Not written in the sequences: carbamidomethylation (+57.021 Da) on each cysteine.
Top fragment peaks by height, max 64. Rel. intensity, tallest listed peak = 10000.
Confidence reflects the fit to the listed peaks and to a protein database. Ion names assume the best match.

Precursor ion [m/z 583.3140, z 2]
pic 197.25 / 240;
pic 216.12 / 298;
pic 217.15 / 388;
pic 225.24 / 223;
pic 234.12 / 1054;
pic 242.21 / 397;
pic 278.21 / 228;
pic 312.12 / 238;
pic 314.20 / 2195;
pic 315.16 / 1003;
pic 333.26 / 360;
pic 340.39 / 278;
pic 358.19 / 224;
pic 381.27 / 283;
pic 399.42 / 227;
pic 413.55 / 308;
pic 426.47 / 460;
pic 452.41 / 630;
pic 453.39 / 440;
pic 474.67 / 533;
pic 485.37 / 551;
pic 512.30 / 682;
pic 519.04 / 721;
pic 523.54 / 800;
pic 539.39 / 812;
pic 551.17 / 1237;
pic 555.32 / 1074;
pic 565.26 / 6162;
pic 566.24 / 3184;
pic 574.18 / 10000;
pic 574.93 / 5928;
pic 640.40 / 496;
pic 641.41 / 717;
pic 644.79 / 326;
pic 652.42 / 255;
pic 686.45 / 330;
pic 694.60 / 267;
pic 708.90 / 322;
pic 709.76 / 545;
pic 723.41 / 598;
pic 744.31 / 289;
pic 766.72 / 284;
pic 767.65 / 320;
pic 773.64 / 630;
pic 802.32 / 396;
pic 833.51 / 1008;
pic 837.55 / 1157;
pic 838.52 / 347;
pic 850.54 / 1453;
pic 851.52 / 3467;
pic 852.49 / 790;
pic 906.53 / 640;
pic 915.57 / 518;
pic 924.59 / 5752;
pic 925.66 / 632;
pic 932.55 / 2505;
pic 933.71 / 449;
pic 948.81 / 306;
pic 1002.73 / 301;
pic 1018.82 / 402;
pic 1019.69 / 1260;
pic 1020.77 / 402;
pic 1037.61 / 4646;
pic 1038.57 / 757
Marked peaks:
y2 +SK 234.12
y3 +V 333.26
y6 +ENF 723.41
y7 +N 837.55
y8 +S 924.59
y9 +L 1037.61
b2 +KL 242.21
b6 686.45
b7 +F 833.51
b8 +V 932.55
b9 +S 1019.69
y2-NH3 217.15
y8-H2O 906.53
b2-NH3 225.24
b5-NH3 555.32
b8-NH3 915.57
p-H2O 2+ 574.18
y7 isotope 838.52
y8 isotope 925.66
b8 isotope 933.71
b9 isotope 1020.77
y9 isotope 1038.57
Rank 1: KLSNENFVSK
Confidence: high, 99%
Mods: none; Elemental formula: C51H84N14O17; Theoretical neutral mass: 1164.6139 Da; Mass error: -0.4 ppm; Matched intensity: 47%; Cleavages seen: 8 of 9; From protein: Valine--tRNA ligase (valS, A6QHJ8); Protein positions: 835-844; Organism: Staphylococcus aureus; Observed mass: 1164.613 Da; Order taken from the database: E5-N6

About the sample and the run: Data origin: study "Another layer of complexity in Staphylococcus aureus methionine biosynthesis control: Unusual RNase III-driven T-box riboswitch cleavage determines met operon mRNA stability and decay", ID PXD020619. The sample analysed here came from Staphylococcus aureus subsp. aureus str. Newman. The sample: strain: Newman; material: cells; medium: chemically defined medium without methionine; treatment: methionine addition after methionine deprivation; dose: 10 mM methionine. The protein sample was treated with trypsin for digestion. Fragment masses are of low resolution, good to about 0.5 m/z.